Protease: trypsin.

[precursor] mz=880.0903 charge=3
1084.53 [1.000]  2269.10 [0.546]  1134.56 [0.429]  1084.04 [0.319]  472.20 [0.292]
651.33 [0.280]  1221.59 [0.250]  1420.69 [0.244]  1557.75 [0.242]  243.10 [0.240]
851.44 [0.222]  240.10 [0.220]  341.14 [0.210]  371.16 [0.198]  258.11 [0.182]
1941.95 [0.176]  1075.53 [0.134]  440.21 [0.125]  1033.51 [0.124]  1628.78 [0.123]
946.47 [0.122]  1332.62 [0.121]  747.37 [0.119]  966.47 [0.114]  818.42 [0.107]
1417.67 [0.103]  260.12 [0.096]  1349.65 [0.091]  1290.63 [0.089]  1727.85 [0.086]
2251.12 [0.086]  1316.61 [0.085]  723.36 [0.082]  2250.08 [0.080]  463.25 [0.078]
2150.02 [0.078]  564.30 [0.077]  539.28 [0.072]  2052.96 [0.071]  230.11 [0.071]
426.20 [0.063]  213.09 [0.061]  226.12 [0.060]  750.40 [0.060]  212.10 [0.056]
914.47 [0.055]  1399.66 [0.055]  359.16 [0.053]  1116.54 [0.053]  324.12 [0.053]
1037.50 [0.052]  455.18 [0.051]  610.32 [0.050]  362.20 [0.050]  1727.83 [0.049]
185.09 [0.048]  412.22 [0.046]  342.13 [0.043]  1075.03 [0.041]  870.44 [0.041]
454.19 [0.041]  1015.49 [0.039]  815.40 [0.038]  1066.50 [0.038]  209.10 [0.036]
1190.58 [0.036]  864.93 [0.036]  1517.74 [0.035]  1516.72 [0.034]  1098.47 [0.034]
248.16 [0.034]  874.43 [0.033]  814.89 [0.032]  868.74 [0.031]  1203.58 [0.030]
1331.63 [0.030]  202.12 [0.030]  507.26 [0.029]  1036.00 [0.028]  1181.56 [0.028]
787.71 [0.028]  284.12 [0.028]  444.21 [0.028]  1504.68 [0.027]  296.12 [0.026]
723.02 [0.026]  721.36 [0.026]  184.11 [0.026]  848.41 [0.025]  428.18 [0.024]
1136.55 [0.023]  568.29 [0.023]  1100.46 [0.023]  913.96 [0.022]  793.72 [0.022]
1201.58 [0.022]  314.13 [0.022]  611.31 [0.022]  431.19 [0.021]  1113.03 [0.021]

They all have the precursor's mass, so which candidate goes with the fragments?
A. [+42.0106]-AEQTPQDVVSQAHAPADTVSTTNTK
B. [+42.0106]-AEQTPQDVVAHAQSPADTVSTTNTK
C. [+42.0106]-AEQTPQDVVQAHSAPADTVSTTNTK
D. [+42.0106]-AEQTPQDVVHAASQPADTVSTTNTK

Candidate B.

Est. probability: 0.99
Explained peaks: SP internal 185.09, QT-CO internal 202.12, AH internal 209.10, QT-H2O internal 212.10, PQ internal 226.12, QT internal 230.11, EQ-H2O internal 240.10, b2 243.10, y2 248.16, EQ internal 258.11, PAD internal 284.12, PQD internal 341.14, EQT internal 359.16, y3 362.20, b3 371.16, PQDV internal 440.21, a4 444.21, b4-H2O 454.19, b4-NH3 455.18, y4 463.25, b4 472.20, PQDVV internal 539.28, y5 564.30, PQDVVA internal 610.32, y12 2+ 611.31, y6 651.33, y7 750.40, y16 2+ 814.89, y8 851.44, y18 2+ 913.96, y9 966.47, y10 1037.50, y21-H2O 2+ 1075.03, y21-NH3 2+ 1075.53, y21 2+ 1084.04, y11-H2O 1116.54, y11 1134.56, y12-H2O 1203.58, y12 1221.59, y13-H2O 1331.63, y13-NH3 1332.62, y13 1349.65, b13-H2O 1399.66, b13 1417.67, y14 1420.69, y15 1557.75, y16 1628.78, y17 1727.85, y19 1941.95, y20-NH3 2052.96, y21-NH3 2150.02, y22-H2O 2250.08